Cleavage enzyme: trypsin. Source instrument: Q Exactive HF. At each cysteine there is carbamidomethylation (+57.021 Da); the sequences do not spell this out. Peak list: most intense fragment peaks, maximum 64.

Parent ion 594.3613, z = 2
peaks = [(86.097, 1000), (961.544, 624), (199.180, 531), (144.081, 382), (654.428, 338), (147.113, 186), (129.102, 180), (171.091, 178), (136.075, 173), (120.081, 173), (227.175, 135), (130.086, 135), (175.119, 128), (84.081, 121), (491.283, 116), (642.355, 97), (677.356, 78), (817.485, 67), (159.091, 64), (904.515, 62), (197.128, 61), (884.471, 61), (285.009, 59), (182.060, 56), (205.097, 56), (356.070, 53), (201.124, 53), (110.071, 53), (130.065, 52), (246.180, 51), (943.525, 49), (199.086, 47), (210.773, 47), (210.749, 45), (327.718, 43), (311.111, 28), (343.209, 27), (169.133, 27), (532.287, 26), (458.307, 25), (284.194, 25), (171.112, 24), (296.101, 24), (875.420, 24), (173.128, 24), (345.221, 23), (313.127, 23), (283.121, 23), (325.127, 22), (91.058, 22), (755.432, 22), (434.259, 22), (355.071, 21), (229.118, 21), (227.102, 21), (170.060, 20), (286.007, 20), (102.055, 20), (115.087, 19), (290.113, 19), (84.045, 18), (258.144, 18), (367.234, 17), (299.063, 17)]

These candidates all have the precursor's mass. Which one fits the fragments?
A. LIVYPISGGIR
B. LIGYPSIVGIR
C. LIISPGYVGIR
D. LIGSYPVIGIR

LIGSYPVIGIR (D). Matches (b and y ions) = 4 for A, 6 for B, 4 for C and 10 for D.

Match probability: 0.99
Fragment matches: y1 175.119; y3 345.221; y4 458.307; y6 654.428; y6(2+) 327.718; y7 817.485; y8 904.515; y9 961.544; b2 227.175; b3 284.194; y9-H2O 943.525; a2 199.180; PV-CO internal 169.133; IG internal 171.112; PV internal 197.128; IGS internal 258.144; PVIG internal 367.234; Imm-L/I 86.097; Imm-Y 136.075